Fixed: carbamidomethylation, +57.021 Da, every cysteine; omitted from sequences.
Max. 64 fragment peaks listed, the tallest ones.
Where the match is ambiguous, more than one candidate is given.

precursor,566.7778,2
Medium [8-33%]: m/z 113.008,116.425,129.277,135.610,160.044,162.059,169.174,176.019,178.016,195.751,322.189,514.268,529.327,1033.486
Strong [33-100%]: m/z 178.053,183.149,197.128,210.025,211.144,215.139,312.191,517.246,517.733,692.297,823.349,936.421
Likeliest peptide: VPLMECVER 99%
Elemental formula: C47H81N13O15S2; Matched intensity: 39%; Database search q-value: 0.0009; Measured neutral mass: 1131.541 Da; Order not shown by the fragments: E5-R9
Identified fragments: [(197.13, "b2"), (517.25, "y8++"), (692.30, "y5"), (823.35, "y6"), (936.42, "y7"), (1033.49, "y8")]

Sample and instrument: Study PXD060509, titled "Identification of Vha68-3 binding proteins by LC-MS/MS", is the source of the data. The material is from Drosophila melanogaster. Experimental condition: strain: S2 cell line; material: cells; extract: anti-HA immunoprecipitate, in-gel digest. Digested with trypsin. The data come from Orbitrap Fusion Lumos. Charge deconvolution was applied to those fragments whose charge was readable.